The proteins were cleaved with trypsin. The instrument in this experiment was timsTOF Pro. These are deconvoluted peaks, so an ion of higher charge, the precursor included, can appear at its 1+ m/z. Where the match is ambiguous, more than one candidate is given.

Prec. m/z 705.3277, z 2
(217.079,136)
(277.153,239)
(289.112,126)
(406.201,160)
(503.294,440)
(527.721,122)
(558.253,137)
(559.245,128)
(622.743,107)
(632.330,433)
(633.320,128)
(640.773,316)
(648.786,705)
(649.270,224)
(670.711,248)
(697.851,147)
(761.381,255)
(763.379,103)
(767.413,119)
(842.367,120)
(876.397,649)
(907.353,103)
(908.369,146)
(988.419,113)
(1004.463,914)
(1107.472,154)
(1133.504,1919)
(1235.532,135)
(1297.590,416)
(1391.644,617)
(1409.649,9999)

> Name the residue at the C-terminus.
R = arginine.

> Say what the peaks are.
y3 at 503.29; y4 at 632.33; y5 at 761.38; y6 at 876.40; y7 at 1004.46; y8 at 1133.50; y9++ at 648.79; b2 at 277.15; b3 at 406.20; b5 at 649.27; b7 at 907.35; b8 at 1107.47; b9 at 1235.53; y8-H2O++ at 558.25; precursor at 1409.65

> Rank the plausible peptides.
IYEQDEEK[+72.0211]QR (confidence 0.90)

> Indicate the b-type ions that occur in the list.
b2, b3, b5, b7, b8 and b9.

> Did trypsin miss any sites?
No missed sites.